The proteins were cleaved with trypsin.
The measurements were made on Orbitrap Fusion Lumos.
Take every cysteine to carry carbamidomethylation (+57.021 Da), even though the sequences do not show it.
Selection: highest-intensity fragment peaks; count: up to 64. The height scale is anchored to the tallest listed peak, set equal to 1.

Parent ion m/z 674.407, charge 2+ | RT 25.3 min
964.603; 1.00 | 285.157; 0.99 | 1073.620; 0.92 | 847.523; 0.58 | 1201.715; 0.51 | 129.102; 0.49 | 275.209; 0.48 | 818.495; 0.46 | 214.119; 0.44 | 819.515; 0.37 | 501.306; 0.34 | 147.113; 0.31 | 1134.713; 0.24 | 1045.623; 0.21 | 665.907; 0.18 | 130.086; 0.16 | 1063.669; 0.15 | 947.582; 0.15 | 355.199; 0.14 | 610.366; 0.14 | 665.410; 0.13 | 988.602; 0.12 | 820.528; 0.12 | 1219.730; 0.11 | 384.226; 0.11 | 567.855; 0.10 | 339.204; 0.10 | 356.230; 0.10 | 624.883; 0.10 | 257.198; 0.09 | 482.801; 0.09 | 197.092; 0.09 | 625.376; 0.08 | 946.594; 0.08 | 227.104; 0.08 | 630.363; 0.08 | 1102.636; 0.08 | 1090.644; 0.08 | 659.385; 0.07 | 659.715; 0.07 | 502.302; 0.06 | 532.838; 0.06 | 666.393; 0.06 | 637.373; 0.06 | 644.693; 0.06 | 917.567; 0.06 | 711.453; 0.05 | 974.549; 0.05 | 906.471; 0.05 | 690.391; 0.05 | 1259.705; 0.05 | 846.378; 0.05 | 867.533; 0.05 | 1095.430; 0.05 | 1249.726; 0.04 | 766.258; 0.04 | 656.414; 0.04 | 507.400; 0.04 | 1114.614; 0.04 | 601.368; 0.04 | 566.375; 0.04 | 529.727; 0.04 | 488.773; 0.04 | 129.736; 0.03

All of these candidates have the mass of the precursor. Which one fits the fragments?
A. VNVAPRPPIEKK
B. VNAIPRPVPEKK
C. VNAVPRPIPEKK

The answer is VNAVPRPIPEKK, option C.

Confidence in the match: 99%
Annotated peaks:
147.113 → y_1
275.209 → y_2
501.306 → y_4
711.453 → y_6
356.230 → y_6++
867.533 → y_7
964.603 → y_8
482.801 → y_8++
1063.669 → y_9
1134.713 → y_10
567.855 → y_10++
624.883 → y_11++
214.119 → b_2
285.157 → b_3
384.226 → b_4
637.373 → b_6
847.523 → b_8
1073.620 → b_10
1201.715 → b_11
601.368 → b_11++
129.102 → y_1-H2O
130.086 → y_1-NH3
257.198 → y_2-H2O
946.594 → y_8-H2O
947.582 → y_8-NH3
197.092 → b_2-NH3
1045.623 → a_10
665.410 → precursor-H2O++
665.907 → precursor-NH3++
227.104 → int(PE)
355.199 → int(PEK)